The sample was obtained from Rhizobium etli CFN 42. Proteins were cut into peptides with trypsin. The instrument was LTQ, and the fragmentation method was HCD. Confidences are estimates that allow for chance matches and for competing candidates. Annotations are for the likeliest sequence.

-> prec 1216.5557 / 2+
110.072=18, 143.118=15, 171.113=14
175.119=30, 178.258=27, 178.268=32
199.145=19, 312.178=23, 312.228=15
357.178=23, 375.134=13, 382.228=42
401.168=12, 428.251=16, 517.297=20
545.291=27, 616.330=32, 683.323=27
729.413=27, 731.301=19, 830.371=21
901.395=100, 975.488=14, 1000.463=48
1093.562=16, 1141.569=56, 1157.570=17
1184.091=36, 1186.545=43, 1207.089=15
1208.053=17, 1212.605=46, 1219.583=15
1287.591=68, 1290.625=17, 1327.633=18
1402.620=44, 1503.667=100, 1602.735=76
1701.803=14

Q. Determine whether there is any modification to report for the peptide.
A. Yes, list carbamidomethylation on C7.

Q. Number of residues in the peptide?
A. Length: 21 residues.

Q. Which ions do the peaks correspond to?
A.
901.395,y(7)
1503.667,y(12)
1602.735,y(13)
1287.591,y(10)
1000.463,y(8)
1402.620,y(11)
1186.545,y(9)
175.119,y(1)
683.323,y(5)
357.178,b(4)
312.178,y(2)
830.371,b(8)
199.145,int VV
731.301,b(7)
110.072,imm(H)
143.118,a(2)
1701.803,y(14)
171.113,b(2)
375.134,int VDC(cam)
401.168,int EGVD

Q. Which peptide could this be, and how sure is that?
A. {"AVEGVDC(cam)VVTDTWVSMNQEHR": "99%"}

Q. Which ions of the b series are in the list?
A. b2, b4, b7 and b8.

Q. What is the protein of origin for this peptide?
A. Ornithine carbamoyltransferase (argF, Q2KCV0), residues 212 to 232.

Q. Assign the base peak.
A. The peak at m/z 901.395 belongs to y(7), i.e. the last 7 residues (SMNQEHR), charge 1+.

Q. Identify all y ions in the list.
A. y1, y2, y5, y7, y8, y9, y10, y11, y12, y13 and y14.